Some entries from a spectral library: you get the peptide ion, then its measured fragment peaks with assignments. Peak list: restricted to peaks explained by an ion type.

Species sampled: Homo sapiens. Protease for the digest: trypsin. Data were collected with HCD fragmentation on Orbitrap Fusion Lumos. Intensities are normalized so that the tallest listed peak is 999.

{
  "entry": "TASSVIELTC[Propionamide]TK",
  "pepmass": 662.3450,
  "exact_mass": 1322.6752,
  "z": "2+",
  "mz_values": [129.103, 130.086, 145.097, 147.113, 173.092, 175.071, 215.139, 242.114, 243.135, 248.161, 256.130, 260.125, 274.140, 276.102, 329.147, 347.158, 418.231, 422.209, 428.216, 446.227, 523.257, 567.304, 636.341, 747.371, 765.384, 878.467, 977.535, 1064.568, 1133.590, 1151.599],
  "intensity_values": [60, 51, 490, 109, 427, 31, 31, 75, 54, 75, 151, 97, 45, 35, 206, 41, 56, 297, 143, 60, 305, 36, 311, 97, 558, 999, 232, 232, 49, 447],
  "annotation": ["y1-H2O", "y1-NH3", "a2", "y1", "b2", "SS internal", "LT internal", "b3-H2O", "IE internal", "y2", "SSV-H2O internal", "b3", "SSV internal", "TC[Propionamide] internal", "b4-H2O", "b4", "a5", "y3", "b5-H2O", "b5", "y4", "y10-H2O^2+", "y5", "y6-H2O", "y6", "y7", "y8", "y9", "y10-H2O", "y10"]
}
Conf.: 90%

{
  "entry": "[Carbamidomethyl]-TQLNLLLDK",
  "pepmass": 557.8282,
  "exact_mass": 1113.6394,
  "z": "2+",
  "mz_values": [129.102, 130.086, 131.081, 147.113, 262.140, 287.136, 341.219, 357.214, 375.226, 488.311, 627.347, 715.435, 828.515, 939.552, 956.576],
  "intensity_values": [380, 125, 329, 266, 235, 310, 202, 324, 222, 180, 126, 291, 999, 160, 194],
  "annotation": ["y1-H2O", "y1-NH3", "a1", "y1", "y2", "b2", "LNL internal", "y3-H2O", "y3", "y4", "b5", "y6", "y7", "y8-NH3", "y8"]
}
Conf.: 85%

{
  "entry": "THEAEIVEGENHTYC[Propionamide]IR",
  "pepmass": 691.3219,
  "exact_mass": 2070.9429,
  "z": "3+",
  "mz_values": [175.119, 201.087, 211.119, 221.104, 239.114, 267.110, 288.204, 312.120, 314.173, 330.131, 350.146, 368.158, 432.215, 439.196, 443.217, 462.254, 489.239, 568.241, 573.267, 582.271, 625.319, 637.788, 646.795, 657.645, 681.326, 685.323, 685.660, 696.329, 696.831, 726.367, 752.873, 753.375, 780.395, 808.384, 817.397, 843.911, 844.402, 852.914, 863.430, 908.432, 908.927, 917.438, 977.474, 1106.521, 1146.523, 1163.540, 1209.554, 1275.569, 1292.587, 1391.652],
  "intensity_values": [168, 106, 117, 88, 999, 61, 49, 54, 108, 221, 55, 375, 89, 83, 76, 135, 66, 152, 52, 193, 233, 62, 123, 178, 135, 67, 95, 128, 129, 387, 107, 132, 71, 69, 97, 53, 54, 241, 184, 117, 156, 276, 166, 72, 62, 351, 69, 86, 379, 250],
  "annotation": ["y1", "EA internal", "a2", "b2-H2O", "b2", "HE internal", "y2", "EAE-H2O internal", "AEI internal", "EAE internal", "b3-H2O", "b3", "y6^2+", "b4", "EAEI internal", "y3", "y7^2+", "b5", "y9-H2O^2+", "y9^2+", "y4", "y10-H2O^2+", "y10^2+", "y16^3+", "b6", "prec-H2O^3+", "prec-NH3^3+", "y11^2+", "y11^2+ iso1", "y5", "y12^2+", "y12^2+ iso1", "b7", "y13-H2O^2+", "y13^2+", "y14-H2O^2+", "y14-NH3^2+", "y14^2+", "y6", "y15-H2O^2+", "y15-NH3^2+", "y15^2+", "y7", "y8", "y9-NH3", "y9", "b11", "y10-NH3", "y10", "y11"]
}
Conf.: 90%